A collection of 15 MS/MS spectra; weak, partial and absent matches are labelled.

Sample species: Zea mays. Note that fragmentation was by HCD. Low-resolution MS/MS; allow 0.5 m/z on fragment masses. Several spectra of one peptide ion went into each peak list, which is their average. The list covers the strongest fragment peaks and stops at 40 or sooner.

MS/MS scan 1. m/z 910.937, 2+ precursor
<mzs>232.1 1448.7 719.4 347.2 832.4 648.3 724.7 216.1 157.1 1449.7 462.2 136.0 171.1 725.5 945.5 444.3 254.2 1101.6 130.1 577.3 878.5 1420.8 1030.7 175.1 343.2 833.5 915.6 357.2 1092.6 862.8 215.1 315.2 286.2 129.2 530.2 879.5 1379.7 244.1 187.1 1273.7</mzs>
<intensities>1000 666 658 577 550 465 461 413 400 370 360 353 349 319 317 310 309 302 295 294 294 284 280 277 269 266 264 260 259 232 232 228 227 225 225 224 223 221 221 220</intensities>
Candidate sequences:
* LATSPSGDFLLAADDN[+0.9840]GR: 99%
Monoisotopic mass: 1819.8588 Da
Marked peaks:
a(2)	157.1
y(1)	175.1
y(2)-NH3	215.1
y(2)	232.1
b(3)	286.2
y(3)	347.2
y(4)	462.2
y(5)	577.3
y(6)	648.3
y(7)	719.4
y(14)^2	724.7
y(8)	832.4
y(8)+i	833.5
y(9)	945.5
y(10)	1092.6
y(14)	1448.7
y(14)+i	1449.7

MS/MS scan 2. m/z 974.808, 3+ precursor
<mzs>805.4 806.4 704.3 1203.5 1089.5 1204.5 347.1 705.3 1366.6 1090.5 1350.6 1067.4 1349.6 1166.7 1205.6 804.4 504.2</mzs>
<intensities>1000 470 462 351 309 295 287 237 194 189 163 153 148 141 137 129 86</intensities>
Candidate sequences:
* LMFAQFSELVNEFYNNGLTSNLAGSR: 90%
Monoisotopic mass: 2921.4018 Da | Taxon: Zea mays
Marked peaks:
y(7)	704.3
y(7)+i	705.3
y(8)	805.4
y(8)+i	806.4
b(9)	1067.4
y(11)	1089.5
y(11)+i	1090.5
y(21)^2	1166.7
y(12)	1203.5
y(12)+i	1204.5
y(13)-NH3	1349.6
y(13)	1366.6

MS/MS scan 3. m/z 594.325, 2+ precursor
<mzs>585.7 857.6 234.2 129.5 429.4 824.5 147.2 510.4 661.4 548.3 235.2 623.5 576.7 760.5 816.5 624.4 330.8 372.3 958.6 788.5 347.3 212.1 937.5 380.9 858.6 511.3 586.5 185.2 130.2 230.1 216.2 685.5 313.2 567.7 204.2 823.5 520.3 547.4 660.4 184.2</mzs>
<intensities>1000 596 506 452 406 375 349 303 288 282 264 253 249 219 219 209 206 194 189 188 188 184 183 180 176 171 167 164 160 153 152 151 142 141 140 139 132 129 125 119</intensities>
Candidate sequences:
* QTTPHLYLSK: 99%
Monoisotopic mass: 1186.6346 Da
Marked peaks:
y(1)-NH3	130.2
y(1)	147.2
b(2)-H2O	212.1
y(2)-H2O	216.2
b(2)	230.1
y(2)	234.2
b(3)-H2O	313.2
y(3)	347.3
y(6)^2	380.9
y(7)^2	429.4
y(4)	510.4
b(5)-H2O	547.4
b(5)-NH3	548.3
prec-H2O^2	585.7
y(5)	623.5
b(6)-H2O	660.4
b(6)-NH3	661.4
y(6)	760.5
b(7)-H2O	823.5
b(7)-NH3	824.5
y(7)	857.6
y(7)+i	858.6
b(8)-NH3	937.5
y(8)	958.6

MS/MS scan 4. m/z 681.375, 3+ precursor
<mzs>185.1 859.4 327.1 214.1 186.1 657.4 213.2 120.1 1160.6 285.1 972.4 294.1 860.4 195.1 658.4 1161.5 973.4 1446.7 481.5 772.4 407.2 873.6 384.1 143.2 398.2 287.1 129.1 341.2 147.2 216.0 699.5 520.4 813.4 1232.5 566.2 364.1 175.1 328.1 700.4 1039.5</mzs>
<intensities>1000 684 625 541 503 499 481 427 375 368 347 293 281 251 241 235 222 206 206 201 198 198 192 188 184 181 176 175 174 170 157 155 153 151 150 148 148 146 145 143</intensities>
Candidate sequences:
* LVNVAVSGAAGMISN[+0.9840]HLLFK: 99%
Monoisotopic mass: 2041.1030 Da | Taxon: Zea mays
Marked peaks:
imm F	120.1
y(1)-H2O	129.1
y(1)	147.2
a(2)	185.1
b(2)-H2O	195.1
b(2)	213.2
y(2)	294.1
b(3)	327.1
a(4)	398.2
y(3)	407.2
y(4)	520.4
y(5)	657.4
y(5)+i	658.4
y(6)	772.4
y(7)	859.4
y(7)+i	860.4
y(8)	972.4
y(8)+i	973.4
y(10)	1160.6
y(10)+i	1161.5
y(14)	1446.7

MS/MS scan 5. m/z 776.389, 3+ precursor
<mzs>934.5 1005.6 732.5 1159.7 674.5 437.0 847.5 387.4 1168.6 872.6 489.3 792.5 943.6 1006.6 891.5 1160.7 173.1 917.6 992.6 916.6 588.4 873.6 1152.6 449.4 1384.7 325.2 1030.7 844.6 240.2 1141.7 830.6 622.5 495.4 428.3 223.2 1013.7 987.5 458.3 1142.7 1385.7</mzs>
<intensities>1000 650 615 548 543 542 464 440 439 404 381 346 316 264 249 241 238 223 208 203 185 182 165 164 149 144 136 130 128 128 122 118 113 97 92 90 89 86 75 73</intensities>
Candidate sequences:
* LHPTPQVVASEYASDGSVDINK: 99%
Monoisotopic mass: 2326.1441 Da
Marked peaks:
a(2)	223.2
b(7)^2	387.4
b(8)^2	437.0
b(4)	449.4
y(4)	489.3
y(5)	588.4
b(6)	674.5
y(7)	732.5
a(8)	844.6
y(8)	847.5
b(8)	872.6
b(8)+i	873.6
y(17)^2	891.5
y(9)-H2O	916.6
y(9)-NH3	917.6
y(9)	934.5
b(9)	943.6
y(10)-H2O	987.5
y(10)	1005.6
y(10)+i	1006.6
b(10)-NH3	1013.7
b(10)	1030.7
b(11)-H2O	1141.7
b(11)	1159.7
b(11)+i	1160.7
y(11)	1168.6
y(13)	1384.7
y(13)+i	1385.7

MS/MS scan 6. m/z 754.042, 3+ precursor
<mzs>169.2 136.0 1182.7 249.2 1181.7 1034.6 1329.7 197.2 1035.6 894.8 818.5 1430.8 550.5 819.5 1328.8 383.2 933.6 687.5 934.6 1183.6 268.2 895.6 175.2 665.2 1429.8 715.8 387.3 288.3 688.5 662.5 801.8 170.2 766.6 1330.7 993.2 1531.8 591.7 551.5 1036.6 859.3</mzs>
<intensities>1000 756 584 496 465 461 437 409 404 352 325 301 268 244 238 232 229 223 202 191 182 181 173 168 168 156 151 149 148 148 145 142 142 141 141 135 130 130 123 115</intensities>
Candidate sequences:
* LYPVADATTFFTDMHYVLR: 99%
Monoisotopic mass: 2259.1034 Da
Marked peaks:
imm Y	136.0
y(1)	175.2
a(2)	249.2
y(2)	288.3
y(3)	387.3
y(4)	550.5
y(4)+i	551.5
y(9)^2	591.7
y(10)^2	665.2
y(5)	687.5
y(11)^2	715.8
y(13)^2	801.8
y(6)	818.5
y(14)^2	859.3
y(15)^2	894.8
y(7)	933.6
y(8)	1034.6
y(9)	1181.7
y(10)	1328.8
y(11)	1429.8

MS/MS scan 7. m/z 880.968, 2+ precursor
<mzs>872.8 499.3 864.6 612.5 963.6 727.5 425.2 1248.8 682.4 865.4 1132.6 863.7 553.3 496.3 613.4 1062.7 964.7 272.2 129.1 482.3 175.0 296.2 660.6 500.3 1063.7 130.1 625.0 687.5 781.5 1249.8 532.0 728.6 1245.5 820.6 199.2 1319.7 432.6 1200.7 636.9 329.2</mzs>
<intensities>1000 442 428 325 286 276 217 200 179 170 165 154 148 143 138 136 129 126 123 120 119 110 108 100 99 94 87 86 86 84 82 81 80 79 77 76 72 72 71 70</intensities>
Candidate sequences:
* QLAEAGEVVHDLPGGLR: 99%
Monoisotopic mass: 1759.9217 Da | Taxon: Zea mays
Marked peaks:
b(3)-NH3	296.2
b(4)-NH3	425.2
y(8)^2	432.6
y(5)-NH3 or y(9)^2	482.3
b(5)-NH3	496.3
y(5)	499.3
y(5)+i	500.3
y(10)^2	532.0
b(6)-NH3	553.3
y(6)	612.5
y(6)+i	613.4
y(12)^2	625.0
y(13)^2	660.6
b(7)-NH3	682.4
y(7)	727.5
y(7)+i	728.6
b(8)-NH3	781.5
y(8)	864.6
y(8)+i	865.4
y(9)	963.6
y(9)+i	964.7
y(10)	1062.7
y(10)+i	1063.7
b(11)-NH3	1132.6
y(12)	1248.8
y(12)+i	1249.8
y(13)	1319.7

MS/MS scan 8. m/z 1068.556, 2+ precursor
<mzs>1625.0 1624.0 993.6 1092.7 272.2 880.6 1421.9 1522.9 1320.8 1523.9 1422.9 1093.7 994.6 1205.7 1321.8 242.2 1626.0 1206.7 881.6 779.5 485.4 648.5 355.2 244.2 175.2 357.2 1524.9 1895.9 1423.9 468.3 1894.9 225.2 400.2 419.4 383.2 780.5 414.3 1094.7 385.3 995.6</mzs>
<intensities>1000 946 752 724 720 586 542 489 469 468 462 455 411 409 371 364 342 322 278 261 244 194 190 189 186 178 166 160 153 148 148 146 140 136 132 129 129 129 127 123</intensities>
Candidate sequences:
* LQDGVTTTDIVLTMTQMLR: 99%
Monoisotopic mass: 2135.0966 Da
Marked peaks:
y(1)	175.2
b(2)-NH3	225.2
b(2)	242.2
b(3)	357.2
b(4)	414.3
y(3)	419.4
a(5)	485.4
y(5)	648.5
y(6)	779.5
y(6)+i	780.5
y(7)	880.6
y(7)+i	881.6
y(8)	993.6
y(8)+i	994.6
y(9)	1092.7
y(9)+i	1093.7
y(10)	1205.7
y(10)+i	1206.7
y(11)	1320.8
y(11)+i	1321.8
y(12)	1421.9
y(12)+i	1422.9
y(13)	1522.9
y(13)+i	1523.9
y(14)	1624.0
y(14)+i	1625.0
y(17)	1894.9
y(17)+i	1895.9

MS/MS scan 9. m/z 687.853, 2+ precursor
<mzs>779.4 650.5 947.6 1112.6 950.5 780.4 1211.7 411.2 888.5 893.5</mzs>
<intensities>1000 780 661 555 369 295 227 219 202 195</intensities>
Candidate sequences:
* QLWC[+57.0215]HALGYVK: 60%
Marked peaks:
b(3)-NH3	411.2
y(6)	650.5
y(8)	947.6
b(9)-NH3	1112.6
b(10)-NH3	1211.7

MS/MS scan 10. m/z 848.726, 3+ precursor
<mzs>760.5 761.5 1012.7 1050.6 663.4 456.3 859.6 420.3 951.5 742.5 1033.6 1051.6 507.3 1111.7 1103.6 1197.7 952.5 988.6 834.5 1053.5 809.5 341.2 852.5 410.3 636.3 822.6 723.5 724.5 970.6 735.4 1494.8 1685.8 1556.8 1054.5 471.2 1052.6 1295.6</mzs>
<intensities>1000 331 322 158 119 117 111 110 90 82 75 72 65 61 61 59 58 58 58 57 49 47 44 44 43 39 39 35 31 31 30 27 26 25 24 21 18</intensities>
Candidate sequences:
* NNAGFPHNVVFDEDEVPSGVDASK: 90%
Monoisotopic mass: 2543.1565 Da
Marked peaks:
y(4)	420.3
y(7)	663.4
y(8)-H2O	742.5
y(8)	760.5
y(8)+i	761.5
b(8)	852.5
y(9)	859.6
b(9)	951.5
b(9)+i	952.5
y(10)-H2O	970.6
y(10)	988.6
b(10)-NH3	1033.6
b(10)	1050.6
b(10)+i	1051.6
y(11)	1103.6
b(21)-H2O^2	1111.7
b(11)	1197.7
b(12)-NH3	1295.6
y(14)	1494.8
b(14)	1556.8
b(15)	1685.8

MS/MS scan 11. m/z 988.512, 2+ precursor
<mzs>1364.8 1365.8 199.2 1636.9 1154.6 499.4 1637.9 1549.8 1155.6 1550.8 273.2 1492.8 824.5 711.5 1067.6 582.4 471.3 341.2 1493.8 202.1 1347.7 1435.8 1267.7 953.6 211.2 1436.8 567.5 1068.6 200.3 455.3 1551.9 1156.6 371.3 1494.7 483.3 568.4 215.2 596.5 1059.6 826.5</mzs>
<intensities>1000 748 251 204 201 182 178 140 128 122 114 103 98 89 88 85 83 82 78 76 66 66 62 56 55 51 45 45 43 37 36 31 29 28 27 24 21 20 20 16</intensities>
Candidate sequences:
* LLISGGAPLSNEIEEFMR: 99%
Monoisotopic mass: 1975.0085 Da
Marked peaks:
a(2)	199.2
y(4)	582.4
y(5)	711.5
y(6)	824.5
y(7)	953.6
y(8)	1067.6
y(8)+i	1068.6
y(9)	1154.6
y(9)+i	1155.6
y(10)	1267.7
y(11)-NH3	1347.7
y(11)	1364.8
y(11)+i	1365.8
y(12)	1435.8
y(12)+i	1436.8
y(13)	1492.8
y(13)+i	1493.8
y(14)	1549.8
y(14)+i	1550.8
y(15)	1636.9
y(15)+i	1637.9

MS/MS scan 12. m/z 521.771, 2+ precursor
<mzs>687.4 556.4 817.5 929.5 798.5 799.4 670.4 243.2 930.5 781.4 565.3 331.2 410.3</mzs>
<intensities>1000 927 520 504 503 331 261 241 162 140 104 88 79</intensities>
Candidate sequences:
* LLEMHANSK: 90%
Monoisotopic mass: 1041.5277 Da
Marked peaks:
y(3)-NH3	331.2
y(5)	556.4
y(6)-NH3	670.4
y(6)	687.4
a(7)	781.4
y(8)	929.5
y(8)+i	930.5

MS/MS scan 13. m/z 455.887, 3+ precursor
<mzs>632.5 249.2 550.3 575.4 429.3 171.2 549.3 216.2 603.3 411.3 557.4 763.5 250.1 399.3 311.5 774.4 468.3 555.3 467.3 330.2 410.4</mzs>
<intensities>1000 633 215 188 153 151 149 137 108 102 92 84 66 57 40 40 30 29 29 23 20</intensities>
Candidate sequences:
* QHYSSMGLDLSK: 90%
Monoisotopic mass: 1364.6395 Da
Marked peaks:
y(2)-H2O	216.2
b(2)-NH3	249.2
y(3)-NH3	330.2
b(3)-H2O	411.3
b(3)	429.3
y(5)-H2O	557.4
y(5)	575.4
b(5)	603.3
y(6)	632.5
y(7)	763.5
b(7)-NH3	774.4

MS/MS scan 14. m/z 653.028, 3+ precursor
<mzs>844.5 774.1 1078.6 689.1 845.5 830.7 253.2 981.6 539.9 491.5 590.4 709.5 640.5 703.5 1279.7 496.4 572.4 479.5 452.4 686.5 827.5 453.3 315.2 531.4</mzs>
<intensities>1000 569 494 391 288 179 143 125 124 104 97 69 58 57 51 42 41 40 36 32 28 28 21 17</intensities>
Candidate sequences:
* LALLLGPSNPHPGAEMALR: 90%
Monoisotopic mass: 1956.0615 Da
Marked peaks:
y(9)^2	491.5
a(5)	496.4
y(10)^2	539.9
y(12)^2	640.5
y(13)^2	689.1
y(15)^2	774.1
y(8)-NH3	827.5
y(16)^2	830.7
y(8)	844.5
y(8)+i	845.5
y(9)	981.6
y(10)	1078.6
y(12)	1279.7

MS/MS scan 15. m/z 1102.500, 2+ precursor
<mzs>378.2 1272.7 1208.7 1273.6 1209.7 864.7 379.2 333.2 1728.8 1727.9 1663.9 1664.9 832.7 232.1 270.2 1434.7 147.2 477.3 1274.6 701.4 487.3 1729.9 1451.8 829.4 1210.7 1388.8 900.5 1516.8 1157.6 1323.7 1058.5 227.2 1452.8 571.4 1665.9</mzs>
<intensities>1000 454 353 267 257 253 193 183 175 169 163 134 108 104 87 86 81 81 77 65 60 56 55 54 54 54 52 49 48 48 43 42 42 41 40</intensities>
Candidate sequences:
* MVFVPDGADPM[+15.9949]ELDVYDFK: 60%
Marked peaks:
y(1)	147.2
b(3)	378.2
b(3)+i	379.2
b(4)	477.3
y(15)^2	864.7
y(9)-H2O	1157.6
y(10)	1272.7
y(10)+i	1273.6
y(15)	1727.9
y(15)+i	1728.8